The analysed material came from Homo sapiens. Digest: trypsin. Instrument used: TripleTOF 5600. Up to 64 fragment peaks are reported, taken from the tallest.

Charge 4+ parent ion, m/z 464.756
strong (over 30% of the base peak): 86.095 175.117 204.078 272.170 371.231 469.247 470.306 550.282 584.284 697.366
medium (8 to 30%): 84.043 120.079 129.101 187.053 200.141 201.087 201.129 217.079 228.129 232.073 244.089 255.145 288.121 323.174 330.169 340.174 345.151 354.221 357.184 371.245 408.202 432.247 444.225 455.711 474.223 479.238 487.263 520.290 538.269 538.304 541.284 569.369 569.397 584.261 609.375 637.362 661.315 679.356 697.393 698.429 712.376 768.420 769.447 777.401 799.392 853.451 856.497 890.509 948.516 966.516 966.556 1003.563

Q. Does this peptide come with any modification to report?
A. The answer is no.

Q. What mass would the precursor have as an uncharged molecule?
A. With 1.00728 as the proton mass, (m/z − 1.00728) × 4 = 1854.995 Da.

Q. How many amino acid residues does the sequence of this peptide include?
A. Peptide length = 19 residues.

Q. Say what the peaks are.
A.
  408.202 y4+
  479.238 y5+ +A
  550.282 y6+ +A
  777.401 y8+ +VQ
  890.509 y9+ +I
  1003.563 y10+ +L
  538.304 b6+
  637.362 b7+ +V
  853.451 b9+ +SE
  966.516 b10+ +L
  768.420 b16++
  129.101 y1-H2O+
  661.315 y7-NH3+
  520.290 b6-H2O+
  948.516 b10-H2O+
  84.043 Imm-E-H2O
  86.095 Imm-L/I

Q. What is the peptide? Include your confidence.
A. KPAGPSVSELIVQAASSSK, probability 0.99